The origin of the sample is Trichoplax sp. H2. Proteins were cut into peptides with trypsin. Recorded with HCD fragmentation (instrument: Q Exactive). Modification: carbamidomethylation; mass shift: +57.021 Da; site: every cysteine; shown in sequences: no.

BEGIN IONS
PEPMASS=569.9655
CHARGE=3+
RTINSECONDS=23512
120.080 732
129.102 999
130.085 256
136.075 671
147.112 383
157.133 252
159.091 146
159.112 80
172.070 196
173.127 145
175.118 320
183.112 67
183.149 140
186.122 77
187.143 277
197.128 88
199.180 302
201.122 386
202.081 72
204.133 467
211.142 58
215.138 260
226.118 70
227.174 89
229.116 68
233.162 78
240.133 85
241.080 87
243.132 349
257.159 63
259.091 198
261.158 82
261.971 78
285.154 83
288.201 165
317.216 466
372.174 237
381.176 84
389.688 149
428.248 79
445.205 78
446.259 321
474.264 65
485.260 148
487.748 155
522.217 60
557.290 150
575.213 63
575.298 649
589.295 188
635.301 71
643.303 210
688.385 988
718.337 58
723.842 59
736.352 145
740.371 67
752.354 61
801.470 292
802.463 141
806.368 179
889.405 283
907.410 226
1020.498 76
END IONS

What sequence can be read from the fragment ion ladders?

Precursor neutral mass is 1706.875 Da (m/z 569.9655, charge state 3+).

y ions read from the C-terminal end; the starting point is water plus a proton (19.018):
y1 147.112: +128.094 = K
y2 204.133: +57.021 = G
y3 317.216: +113.083 = L/I
y4 446.259: +129.043 = E
y5 575.298: +129.039 = E
y6 688.385: +113.087 = L/I
y7 801.470: +113.085 = L/I
Between the last y ion and the whole peptide (MH+): 906.41 = a gap that this step does not resolve

b ladder (N-terminus first), start = proton (1.007):
b2 172.070: +171.063 = perhaps G + N (order unknown)
b3 285.154: +113.084 = L/I
b ion 643.303: +358.149 = a gap that this step does not resolve
b ion 806.368: +163.065 = Y
b ion 907.410: +101.042 = T
b ion 1020.498: +113.088 = L/I

Partial sequence: <gap 171.063>L<gap 358.149>YTLLEELGK. Mass does not tell L from I, so L stands for either.

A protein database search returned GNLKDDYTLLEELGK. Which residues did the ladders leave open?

171.063: GN, 171.064 by calculation
358.149: KDD, 358.149 by calculation
The whole peptide comes to 1706.873 Da, against 1706.875 measured.

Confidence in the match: 0.99
Peak annotations: y1-H2O at 129.102 | y1-NH3 at 130.085 | Y immonium at 136.075 | y1 at 147.112 | y3^2+ at 159.112 | b2 at 172.070 | y2-H2O at 186.122 | int. TL-CO at 187.143 | int. TL-H2O at 197.128 | int. LL-CO at 199.180 | y2 at 204.133 | int. TL at 215.138 | int. LL at 227.174 | int. EE-H2O at 241.080 | int. LE at 243.132 | a3 at 257.159 | int. EE at 259.091 | b3 at 285.154 | y3 at 317.216 | int. LEE at 372.174 | y4-H2O at 428.248 | b8-H2O^2+ at 445.205 | y4 at 446.259 | int. LLEE at 485.260 | int. KDDY at 522.217 | y5-H2O at 557.290 | y5 at 575.298 | b6 at 643.303 | y6 at 688.385 | y7 at 801.470 | b7 at 806.368 | b8-H2O at 889.405 | b8 at 907.410 | b9 at 1020.498